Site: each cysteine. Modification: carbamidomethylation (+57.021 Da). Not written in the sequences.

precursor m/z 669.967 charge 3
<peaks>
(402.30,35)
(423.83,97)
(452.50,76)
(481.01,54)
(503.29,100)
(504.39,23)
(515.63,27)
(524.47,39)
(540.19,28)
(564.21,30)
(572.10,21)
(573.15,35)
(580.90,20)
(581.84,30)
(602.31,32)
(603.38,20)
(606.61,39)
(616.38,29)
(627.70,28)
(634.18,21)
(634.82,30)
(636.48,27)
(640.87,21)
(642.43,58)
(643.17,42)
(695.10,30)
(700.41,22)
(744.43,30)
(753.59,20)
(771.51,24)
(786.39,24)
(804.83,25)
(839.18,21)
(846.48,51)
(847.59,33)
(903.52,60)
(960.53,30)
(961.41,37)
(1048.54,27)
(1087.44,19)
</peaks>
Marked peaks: 503.29 is y4, 423.83 is b9^2 or y7^2, 452.50 is y8^2, 903.52 is y8, 481.01 is y9^2 or b10^2, 846.48 is y7, 524.47 is y10^2, 961.41 is b10, 402.30 is y3, 847.59 is y7 M+1, 602.31 is y5, 581.84 is y11^2 or b13^2, 960.53 is y9, 540.19 is b6-H2O, 1048.54 is b11, 504.39 is y4 M+1, 700.41 is b7-H2O, 753.59 is b16^2, 1087.44 is b12-H2O
Hits: {"EGGKDACAGDSGGPM(ox)VTLNR": 0.90}
Elemental formula: C78H130N26O32S2; Theoretical neutral mass: 2006.8786 Da; Explained intensity: 57%; Cleavages seen: 7 of 19; Source protein: Mannan-binding lectin serine protease 1 (MASP1, P48740); Location: 636-655; Organism: Homo sapiens; Neutral mass: 2006.879 Da

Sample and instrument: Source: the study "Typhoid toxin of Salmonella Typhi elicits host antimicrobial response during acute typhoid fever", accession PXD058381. Sampled organism(s): Homo sapiens. Plasma proteomics of human participants challenged with wild-type toxigenic or toxin-negative Salmonella Typhi, compared with uninfected baseline samples. The study asks which host proteins are released in response to typhoid toxin during bacteraemia. Recorded for this sample: material: blood plasma, immunodepleted of 14 abundant proteins. Cleavage enzyme: trypsin. Peptides were fragmented with CID and the spectra were recorded on LTQ Orbitrap Elite. Fragment masses are of low resolution, good to about 0.5 m/z.